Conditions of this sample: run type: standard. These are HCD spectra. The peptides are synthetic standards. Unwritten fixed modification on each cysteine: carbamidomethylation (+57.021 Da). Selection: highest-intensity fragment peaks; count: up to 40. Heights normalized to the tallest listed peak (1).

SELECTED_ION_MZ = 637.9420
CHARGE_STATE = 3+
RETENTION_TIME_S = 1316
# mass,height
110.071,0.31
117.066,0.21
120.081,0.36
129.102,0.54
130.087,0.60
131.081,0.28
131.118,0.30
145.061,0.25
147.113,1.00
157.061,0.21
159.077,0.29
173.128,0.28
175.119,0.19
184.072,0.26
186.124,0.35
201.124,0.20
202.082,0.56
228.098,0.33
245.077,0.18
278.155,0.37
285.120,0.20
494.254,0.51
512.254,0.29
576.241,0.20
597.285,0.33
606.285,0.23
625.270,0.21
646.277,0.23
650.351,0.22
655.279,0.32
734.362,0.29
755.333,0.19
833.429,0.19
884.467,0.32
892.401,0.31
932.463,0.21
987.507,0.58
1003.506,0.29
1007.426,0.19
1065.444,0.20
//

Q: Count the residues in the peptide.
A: Its length is 19 residues.

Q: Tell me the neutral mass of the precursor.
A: Applying (m/z − 1.00728) × 3 yields 1910.804 Da.

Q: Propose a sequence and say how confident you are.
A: GSGTSNVGTSGDHENSFMK
P(correct): 0.99

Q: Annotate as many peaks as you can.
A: immonium H at 110.071, a2 at 117.066, immonium F at 120.081, y1-H2O at 129.102, y1-NH3 at 130.087, int. GT-CO at 131.081, b2 at 145.061, y1 at 147.113, int. GT at 159.077, b3-H2O at 184.072, b3 at 202.082, y2 at 278.155, b4-H2O at 285.120, y4 at 512.254, y10²⁺ at 576.241, y12-H2O²⁺ at 646.277, y12²⁺ at 655.279, y6 at 755.333, y7 at 892.401, y8 at 1007.426